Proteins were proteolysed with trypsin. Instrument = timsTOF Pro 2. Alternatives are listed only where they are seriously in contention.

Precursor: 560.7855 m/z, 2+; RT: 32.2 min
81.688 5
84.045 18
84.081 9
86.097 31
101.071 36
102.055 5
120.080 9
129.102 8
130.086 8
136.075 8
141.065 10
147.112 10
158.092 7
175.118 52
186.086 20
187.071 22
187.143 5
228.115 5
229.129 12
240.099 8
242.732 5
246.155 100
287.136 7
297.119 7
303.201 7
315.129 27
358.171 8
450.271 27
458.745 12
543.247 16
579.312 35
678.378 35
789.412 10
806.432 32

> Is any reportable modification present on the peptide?
Nope.

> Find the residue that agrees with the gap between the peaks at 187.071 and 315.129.
Taking the difference yields 128.058, in agreement with glutamine (Q), residue mass 128.059.

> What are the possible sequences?
ADQQVEFGVK, 99%

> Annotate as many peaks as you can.
imm(E-H2O) = 84.045 | imm(K-NH3) = 84.081 | imm(Q) = 101.071 | imm(E) = 102.055 | imm(F) = 120.080 | y1-H2O = 129.102 | y1-NH3 = 130.086 | y1 = 147.112 | b2 = 187.071 | a3 = 287.136 | b3-H2O = 297.119 | y3 = 303.201 | b3 = 315.129 | y4 = 450.271 | y8-H2O^2 = 458.745 | y5 = 579.312 | y6 = 678.378 | y7-NH3 = 789.412 | y7 = 806.432